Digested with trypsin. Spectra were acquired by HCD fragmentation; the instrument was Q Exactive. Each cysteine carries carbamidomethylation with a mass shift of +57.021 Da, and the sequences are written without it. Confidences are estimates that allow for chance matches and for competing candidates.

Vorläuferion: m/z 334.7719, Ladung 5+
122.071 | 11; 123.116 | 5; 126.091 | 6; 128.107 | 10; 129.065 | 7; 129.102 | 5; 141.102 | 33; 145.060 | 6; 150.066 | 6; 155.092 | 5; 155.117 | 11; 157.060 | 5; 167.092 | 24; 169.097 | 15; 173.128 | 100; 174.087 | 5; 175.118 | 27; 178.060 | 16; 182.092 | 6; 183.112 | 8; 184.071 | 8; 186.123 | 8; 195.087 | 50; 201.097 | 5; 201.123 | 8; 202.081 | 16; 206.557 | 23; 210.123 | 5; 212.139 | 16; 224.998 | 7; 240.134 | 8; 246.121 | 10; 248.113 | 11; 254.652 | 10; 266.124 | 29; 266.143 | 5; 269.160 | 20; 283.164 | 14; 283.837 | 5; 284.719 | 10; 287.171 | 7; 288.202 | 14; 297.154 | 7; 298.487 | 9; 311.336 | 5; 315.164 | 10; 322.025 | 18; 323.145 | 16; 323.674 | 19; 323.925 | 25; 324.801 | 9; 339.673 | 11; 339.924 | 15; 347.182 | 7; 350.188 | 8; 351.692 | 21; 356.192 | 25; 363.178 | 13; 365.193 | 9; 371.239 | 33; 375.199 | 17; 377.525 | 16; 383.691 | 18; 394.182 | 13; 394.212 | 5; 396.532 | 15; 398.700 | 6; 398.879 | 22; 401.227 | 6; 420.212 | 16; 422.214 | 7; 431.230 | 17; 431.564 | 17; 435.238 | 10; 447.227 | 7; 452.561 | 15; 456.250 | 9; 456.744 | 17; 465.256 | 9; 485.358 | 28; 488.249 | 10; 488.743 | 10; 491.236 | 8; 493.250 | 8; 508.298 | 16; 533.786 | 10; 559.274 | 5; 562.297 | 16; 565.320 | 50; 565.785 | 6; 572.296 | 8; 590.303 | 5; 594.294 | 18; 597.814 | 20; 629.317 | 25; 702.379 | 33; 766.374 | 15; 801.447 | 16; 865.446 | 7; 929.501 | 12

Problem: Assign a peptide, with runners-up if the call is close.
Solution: GGSLPAGHQVHGHM(ox)LR (very strong, 99%)

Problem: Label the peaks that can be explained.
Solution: a3 174.087 | y1 175.118 | b3-H2O 184.071 | b3 202.081 | a4 287.171 | y2 288.202 | b4-H2O 297.154 | b4 315.164 | y6-CH4SO(2+) 351.692 | y3-CH4SO 371.239 | y9(3+) 377.525 | y6(2+) 383.691 | y10(3+) 396.532 | y11(3+) 420.212 | y3 435.238 | y12(3+) 452.561 | y8-NH3(2+) 488.743 | y4-CH4SO 508.298 | y9-CH4SO(2+) 533.786 | y10-CH4SO(2+) 562.297 | y5-CH4SO 565.320 | y9(2+) 565.785 | y4 572.296 | y10(2+) 594.294 | y5 629.317 | y6-CH4SO 702.379 | y6 766.374 | y7-CH4SO 801.447 | y7 865.446 | y8-CH4SO 929.501

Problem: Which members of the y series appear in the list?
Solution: y1, y2, y3, y4, y5, y6, y7, y9, y10, y11 and y12.